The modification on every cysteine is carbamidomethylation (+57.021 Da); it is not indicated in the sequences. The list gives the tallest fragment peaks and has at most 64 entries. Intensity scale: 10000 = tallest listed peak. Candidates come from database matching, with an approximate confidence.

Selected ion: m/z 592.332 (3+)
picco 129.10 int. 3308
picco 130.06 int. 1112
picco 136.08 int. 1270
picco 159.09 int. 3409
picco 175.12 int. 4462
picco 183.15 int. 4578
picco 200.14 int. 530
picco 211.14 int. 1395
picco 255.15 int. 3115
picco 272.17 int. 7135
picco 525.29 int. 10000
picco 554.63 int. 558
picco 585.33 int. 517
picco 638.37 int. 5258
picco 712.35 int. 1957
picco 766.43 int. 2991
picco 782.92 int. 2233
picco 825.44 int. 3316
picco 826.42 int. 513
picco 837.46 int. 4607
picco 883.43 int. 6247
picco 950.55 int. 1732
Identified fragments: 175.12 y1, 525.29 y5, 638.37 y6, 766.43 y7, 837.46 y8, 950.55 y9, 782.92 y15^2, 554.63 y16^3, 211.14 b2, 712.35 b7, 825.44 b8, 183.15 a2
Top candidate: LPPTESSLLAQLGGHVR
How sure: 0.99
Intensity explained: 61% | Backbone bonds with an ion: 9 of 16 | Protein match: Muramoyltetrapeptide carboxypeptidase (PP_4799, Q88DM6) | Observed mass: 1773.974 Da

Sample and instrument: Organism of origin: Pseudomonas putida KT2440. The sample: strain: PaW85 (KT2440 isogenic); material: whole cells; genotype: rluA deletion; medium: M9 glucose + casamino acids; time: mid-log phase. For digestion, trypsin was used. Spectra were acquired on LTQ Orbitrap XL.